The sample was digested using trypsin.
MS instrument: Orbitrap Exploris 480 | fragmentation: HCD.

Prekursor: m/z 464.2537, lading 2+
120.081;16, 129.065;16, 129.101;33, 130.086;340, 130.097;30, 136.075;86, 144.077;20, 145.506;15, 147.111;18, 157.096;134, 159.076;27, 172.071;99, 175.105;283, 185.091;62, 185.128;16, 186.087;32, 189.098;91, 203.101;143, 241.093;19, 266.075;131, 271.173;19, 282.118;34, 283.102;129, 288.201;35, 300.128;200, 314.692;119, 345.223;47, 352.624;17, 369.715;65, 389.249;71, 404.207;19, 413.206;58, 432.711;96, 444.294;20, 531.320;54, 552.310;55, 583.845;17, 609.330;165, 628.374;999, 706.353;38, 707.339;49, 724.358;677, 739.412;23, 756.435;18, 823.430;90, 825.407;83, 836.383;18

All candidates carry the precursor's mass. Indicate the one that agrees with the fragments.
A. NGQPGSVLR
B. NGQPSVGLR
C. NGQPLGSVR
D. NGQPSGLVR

B, peptide NGQPSVGLR. Compare the matched b and y ions: 7 for A, 9 for B, 6 for C and 7 for D.

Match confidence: 99%
Peak annotations:
288.201 → y2
345.223 → y3
444.294 → y4
531.320 → y5
628.374 → y6
314.692 → y6^2
756.435 → y7
172.071 → b2
300.128 → b3
271.173 → y2-17
739.412 → y7-17
369.715 → y7-18^2
282.118 → b3-18
283.102 → b3-17
144.077 → a2